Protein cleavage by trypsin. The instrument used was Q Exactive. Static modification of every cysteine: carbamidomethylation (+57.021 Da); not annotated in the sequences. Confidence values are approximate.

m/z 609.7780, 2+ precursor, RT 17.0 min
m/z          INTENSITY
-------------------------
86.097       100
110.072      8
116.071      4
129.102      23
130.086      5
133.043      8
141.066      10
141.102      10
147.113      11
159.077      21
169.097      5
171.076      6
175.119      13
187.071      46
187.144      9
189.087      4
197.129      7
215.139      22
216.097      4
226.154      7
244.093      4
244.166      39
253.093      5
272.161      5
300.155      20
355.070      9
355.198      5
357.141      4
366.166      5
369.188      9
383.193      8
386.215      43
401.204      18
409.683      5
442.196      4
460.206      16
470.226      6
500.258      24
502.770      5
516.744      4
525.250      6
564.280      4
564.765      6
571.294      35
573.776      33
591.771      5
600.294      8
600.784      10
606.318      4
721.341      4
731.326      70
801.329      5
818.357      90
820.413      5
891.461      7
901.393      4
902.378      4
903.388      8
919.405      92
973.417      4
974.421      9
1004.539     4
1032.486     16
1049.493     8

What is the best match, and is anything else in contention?
GEITSCANPNR [very strong, 99%]

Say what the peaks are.
immonium L/I	86.097
y8	919.405
y7	818.357
y6	731.326
b2	187.071
y3	386.215
y5	571.294
y4	500.258
int IT	215.139
a2	159.077
b3	300.155
b4	401.204
y9	1032.486
y8(2+)	460.206
y1	175.119
y3-NH3	369.188
int IT-CO	187.144
immonium C(cam)	133.043
b4-H2O	383.193
int IT-H2O	197.129
int TS-H2O	171.076
b5-H2O	470.226
y6(2+)	366.166
a3	272.161
y7(2+)	409.683
y7-NH3	801.329
y8-NH3	902.378
y9(2+)	516.744
y8-H2O	901.393
int TS	189.087

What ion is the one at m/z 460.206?
The ion y8(2+) accounts for m/z 460.206: the last 8 residues (TSCANPNR), charge 2+.

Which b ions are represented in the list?
b2, b3 and b4.

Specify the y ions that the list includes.
y1, y3, y4, y5, y6, y7, y8 and y9.

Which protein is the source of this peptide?
Metallo-mystery pair system four-Cys motif protein (EHO51_13205, A0A3G8M935, Methylocystis rosea), residues 261 to 271 (other genes whose proteins hold it: 1).